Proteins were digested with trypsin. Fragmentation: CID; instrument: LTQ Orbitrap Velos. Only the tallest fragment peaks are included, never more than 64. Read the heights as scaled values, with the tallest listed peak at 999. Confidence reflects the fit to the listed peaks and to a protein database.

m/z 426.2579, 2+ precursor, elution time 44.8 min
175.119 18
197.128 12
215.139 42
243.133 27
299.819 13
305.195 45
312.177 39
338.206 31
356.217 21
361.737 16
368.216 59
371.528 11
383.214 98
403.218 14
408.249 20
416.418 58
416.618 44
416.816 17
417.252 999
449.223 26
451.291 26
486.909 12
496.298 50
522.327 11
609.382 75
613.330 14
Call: EILLAHR
ID confidence: 0.99
Modifications: none
Molecular formula: C38H66N12O10
Share of listed intensity explained: 83%
Bond coverage: 6 of 6
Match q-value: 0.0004
Order not fixed by the main ion series: none
Interpreted peaks: 175.119 -> y1, 215.139 -> a2, 243.133 -> b2, 305.195 -> y5++, 312.177 -> y2, 338.206 -> b3-H2O, 356.217 -> b3, 361.737 -> y6++, 383.214 -> y3, 417.252 -> prec-H2O++, 451.291 -> b4-H2O, 496.298 -> y4, 522.327 -> b5-H2O, 609.382 -> y5